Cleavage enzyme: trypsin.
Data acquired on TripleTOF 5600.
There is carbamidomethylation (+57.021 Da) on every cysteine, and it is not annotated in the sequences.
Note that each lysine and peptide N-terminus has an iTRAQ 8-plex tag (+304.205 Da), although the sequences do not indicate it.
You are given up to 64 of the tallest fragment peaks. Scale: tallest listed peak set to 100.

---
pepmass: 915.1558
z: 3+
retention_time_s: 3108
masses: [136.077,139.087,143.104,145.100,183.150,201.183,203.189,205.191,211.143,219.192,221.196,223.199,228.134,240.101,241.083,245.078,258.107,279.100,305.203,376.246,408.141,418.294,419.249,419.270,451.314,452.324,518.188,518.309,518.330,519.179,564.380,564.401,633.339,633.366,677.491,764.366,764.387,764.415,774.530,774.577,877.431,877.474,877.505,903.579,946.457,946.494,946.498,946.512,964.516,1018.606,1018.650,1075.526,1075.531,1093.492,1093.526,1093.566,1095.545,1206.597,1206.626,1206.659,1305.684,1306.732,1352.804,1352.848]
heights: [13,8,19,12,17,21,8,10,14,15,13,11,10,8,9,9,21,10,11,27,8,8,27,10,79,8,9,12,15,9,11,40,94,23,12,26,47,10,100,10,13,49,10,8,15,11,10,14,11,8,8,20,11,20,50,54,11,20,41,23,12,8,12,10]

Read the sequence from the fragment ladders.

The precursor m/z of 915.1558 at charge 3+ translates to a neutral mass of 2742.446 Da.

Beginning at water plus a proton (19.018), read the y ions from the C-terminus:
y1 451.314: +432.296 = K(+304.21)
y2 564.401: +113.087 = L/I
y3 677.491: +113.090 = L/I
y4 774.530: +97.039 = P
y5 903.579: +129.049 = E
y6 1018.606: +115.027 = D
MH+ exceeds the last y ion by 1724.85, corresponding to residues not identified by this step

In the b series, reading runs from the N-terminus and begins at a proton (1.007):
b1 419.249: +418.242 = N with the terminal +304.21
b2 518.330: +99.081 = V
b3 633.339: +115.009 = D
b4 764.387: +131.048 = M
b5 877.474: +113.087 = L/I
b6 964.516: +87.042 = S
b7 1093.566: +129.050 = E

The complement of y 1018.606 lies 632.29 from b 1093.566: residues not identified by this step

Sequence with mass gaps: NVDMLSE[gap 632.29]DEPLLK. Leu and Ile weigh the same, so both are written L.

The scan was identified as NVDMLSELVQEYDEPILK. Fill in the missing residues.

- LVQEY: calculated 632.317, observed 632.29
Calculated mass 2742.461 Da; observed 2742.446 Da.

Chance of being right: 99%
What each peak is: 451.314: y1 | 564.401: y2 | 677.491: y3 | 774.530: y4 | 903.579: y5 | 1018.606: y6 | 419.249: b1 | 518.330: b2 | 633.339: b3 | 764.387: b4 | 877.474: b5 | 964.516: b6 | 1093.566: b7 | 1206.626: b8 | 1305.684: b9 | 946.498: b6-H2O | 1075.531: b7-H2O | 183.150: PI-CO internal | 211.143: PI internal | 228.134: VQ internal | 245.078: DE internal | 258.107: QE internal | 408.141: EYD internal | 136.077: Imm-Y